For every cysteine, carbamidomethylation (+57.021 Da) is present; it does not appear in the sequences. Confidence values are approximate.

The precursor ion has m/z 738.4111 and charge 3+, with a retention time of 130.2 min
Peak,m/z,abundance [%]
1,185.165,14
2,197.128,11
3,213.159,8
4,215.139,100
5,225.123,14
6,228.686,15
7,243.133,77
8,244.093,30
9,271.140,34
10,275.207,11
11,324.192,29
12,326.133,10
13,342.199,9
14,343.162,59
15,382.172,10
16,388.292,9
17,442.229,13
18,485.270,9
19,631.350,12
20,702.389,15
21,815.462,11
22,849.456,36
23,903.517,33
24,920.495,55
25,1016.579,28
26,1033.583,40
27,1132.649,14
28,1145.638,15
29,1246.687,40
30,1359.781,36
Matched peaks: y2 = 275.207 | y3 = 388.292 | y8 = 903.517 | y10 = 1145.638 | y11 = 1246.687 | y12 = 1359.781 | y15++ = 815.462 | b2 = 243.133 | b3 = 342.199 | y19-H2O++ = 1033.583 | b2-H2O = 225.123 | b3-H2O = 324.192 | a2 = 215.139 | internal-LV-CO = 185.165 | internal-LV = 213.159 | internal-EN = 244.093 | internal-NGV = 271.140
Top hit: ELVLENGVLTEISDAEILKK [99%]
PTMs: none
Precursor error: -4.0 ppm
Backbone bonds with an ion: 9 of 19
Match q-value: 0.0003
Protein: Acetyl-CoA carboxylase (pod-2, H2L0M0)
Residues: 1499-1518
Organism: Caenorhabditis elegans
Order not shown by the fragments: E1-L2, L4-E5, N6-V8, E11-I12, S13-I17

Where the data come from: The biological material was derived from Caenorhabditis elegans. Conditions of this sample: material: whole animals, neuronal proteins labelled by TurboID; genotype: pkc-1(nj3) loss of function; pan-neuronal TurboID; time: young adult; extract: streptavidin-enriched proteins, total peptides. Digestion: trypsin. Fragmentation by HCD; spectra measured on Q Exactive HF.